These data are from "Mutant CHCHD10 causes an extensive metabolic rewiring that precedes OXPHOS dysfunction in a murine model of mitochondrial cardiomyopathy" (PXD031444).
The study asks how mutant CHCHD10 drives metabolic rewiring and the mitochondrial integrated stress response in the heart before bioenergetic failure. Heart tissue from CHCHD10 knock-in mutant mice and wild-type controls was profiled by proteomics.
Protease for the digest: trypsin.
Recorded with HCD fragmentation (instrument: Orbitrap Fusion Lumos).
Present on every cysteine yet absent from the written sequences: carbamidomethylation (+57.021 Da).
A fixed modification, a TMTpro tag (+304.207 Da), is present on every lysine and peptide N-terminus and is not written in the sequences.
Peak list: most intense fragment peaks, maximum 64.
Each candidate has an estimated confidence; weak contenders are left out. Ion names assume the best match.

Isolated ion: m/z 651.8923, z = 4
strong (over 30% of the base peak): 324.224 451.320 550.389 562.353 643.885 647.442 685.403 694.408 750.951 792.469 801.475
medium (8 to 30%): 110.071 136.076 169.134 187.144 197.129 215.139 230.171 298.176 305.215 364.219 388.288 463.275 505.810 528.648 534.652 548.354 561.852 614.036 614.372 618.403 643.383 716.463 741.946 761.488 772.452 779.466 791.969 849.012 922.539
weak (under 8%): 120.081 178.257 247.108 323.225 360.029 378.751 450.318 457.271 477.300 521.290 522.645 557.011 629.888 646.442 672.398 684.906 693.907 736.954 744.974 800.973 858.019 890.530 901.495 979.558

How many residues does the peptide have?
It contains 15 residues.

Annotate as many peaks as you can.
136.076  imm(Y)
169.134  int(PV-CO)
187.144  int(TL-CO)
197.129  int(PV)
215.139  int(TL)
305.215  whole tag
324.224  y3++
451.320  y1
477.300  b3++
505.810  b4++
521.290  b2
550.389  y2
562.353  b5++
643.885  b6++
647.442  y3
685.403  b7-H2O++
694.408  b7++
741.946  b8-H2O++
750.951  b8++
761.488  y4
792.469  b9-H2O++
801.475  b9++
849.012  b10-H2O++
858.019  b10++
890.530  y5
922.539  b11++
979.558  b12++

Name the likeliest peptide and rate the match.
TDKGIYTLTLENPVK
Estimated probability: 0.99
Could also be: none found

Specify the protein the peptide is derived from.
Titin (Ttn, A2ASS6), residues 15249 to 15263.